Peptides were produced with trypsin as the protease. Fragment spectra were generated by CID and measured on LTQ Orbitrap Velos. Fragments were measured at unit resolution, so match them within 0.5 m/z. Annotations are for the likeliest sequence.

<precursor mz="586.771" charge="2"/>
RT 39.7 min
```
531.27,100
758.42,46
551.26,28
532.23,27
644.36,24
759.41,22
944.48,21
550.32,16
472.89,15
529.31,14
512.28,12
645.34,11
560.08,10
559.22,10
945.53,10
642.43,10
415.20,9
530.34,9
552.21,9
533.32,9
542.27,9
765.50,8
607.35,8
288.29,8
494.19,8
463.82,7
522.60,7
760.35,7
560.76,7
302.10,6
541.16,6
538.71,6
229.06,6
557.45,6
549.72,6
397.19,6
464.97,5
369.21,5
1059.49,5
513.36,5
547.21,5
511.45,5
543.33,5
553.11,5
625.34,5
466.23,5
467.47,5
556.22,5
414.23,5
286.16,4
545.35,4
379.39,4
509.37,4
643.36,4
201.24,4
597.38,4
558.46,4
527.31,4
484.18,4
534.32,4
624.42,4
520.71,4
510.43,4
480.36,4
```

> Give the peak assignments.
y2: 288.29
y3: 531.27
y4: 644.36
y5: 758.42
y7: 944.48
y7++: 472.89
y8: 1059.49
b2: 229.06
b3: 286.16
b4: 415.20
b5: 529.31
b6: 642.43
b4-H2O: 397.19
b5-NH3: 512.28
b6-H2O: 624.42
b6-NH3: 625.34
a2: 201.24
y3 isotope: 532.23
b6 isotope: 643.36
y4 isotope: 645.34
y5 isotope: 759.41
y7 isotope: 945.53

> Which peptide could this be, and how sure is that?
LDGENIY[Phospho]IR - almost certain, 99%

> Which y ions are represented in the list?
y2, y3, y4, y5, y7 and y8.

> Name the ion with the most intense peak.
m/z 531.27 = y3; the last 3 residues (YIR), charge 1+.

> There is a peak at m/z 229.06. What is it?
Ion: b2. m/z: 229.06. Corresponds to the first 2 residues (LD), charge 1+.